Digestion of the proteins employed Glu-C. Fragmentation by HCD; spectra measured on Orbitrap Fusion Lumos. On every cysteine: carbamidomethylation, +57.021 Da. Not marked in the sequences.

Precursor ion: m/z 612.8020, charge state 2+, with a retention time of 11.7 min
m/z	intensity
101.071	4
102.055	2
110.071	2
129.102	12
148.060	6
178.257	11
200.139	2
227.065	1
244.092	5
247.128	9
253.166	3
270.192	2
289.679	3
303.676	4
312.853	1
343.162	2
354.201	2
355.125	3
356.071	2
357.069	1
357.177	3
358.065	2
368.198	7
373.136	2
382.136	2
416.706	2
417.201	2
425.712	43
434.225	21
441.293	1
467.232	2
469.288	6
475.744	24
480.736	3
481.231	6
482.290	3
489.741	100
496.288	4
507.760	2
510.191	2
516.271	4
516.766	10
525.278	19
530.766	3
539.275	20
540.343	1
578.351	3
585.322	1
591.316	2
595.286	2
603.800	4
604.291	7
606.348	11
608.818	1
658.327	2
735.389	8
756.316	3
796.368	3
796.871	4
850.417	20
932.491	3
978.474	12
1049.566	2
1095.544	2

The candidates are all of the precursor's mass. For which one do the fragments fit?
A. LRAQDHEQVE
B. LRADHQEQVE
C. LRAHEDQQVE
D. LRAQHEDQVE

D, namely LRAQHEDQVE. A count of matched b and y ions gives 10 for A, 8 for B, 8 for C and 14 for D.

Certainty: 99%
Labelled peaks: {"489.741": "b8++", "425.712": "b7++", "850.417": "b7", "539.275": "b9++", "978.474": "b8", "606.348": "b5", "247.128": "y2", "735.389": "b6", "368.198": "b6++", "604.291": "precursor-NH3++", "469.288": "b4", "148.060": "y1", "481.231": "b8-NH3++", "244.092": "internal-DQ", "603.800": "precursor-H2O++", "303.676": "b5++", "101.071": "immonium Q", "480.736": "b8-H2O++", "578.351": "a5", "357.177": "y3-H2O", "253.166": "b2-NH3", "756.316": "y6", "530.766": "b9-NH3++", "355.125": "internal-EDQ-H2O", "270.192": "b2", "110.071": "immonium H", "510.191": "internal-QHED", "373.136": "internal-EDQ", "382.136": "internal-HED", "102.055": "immonium E", "417.201": "b7-NH3++", "416.706": "b7-H2O++", "343.162": "internal-DQV", "441.293": "a4"}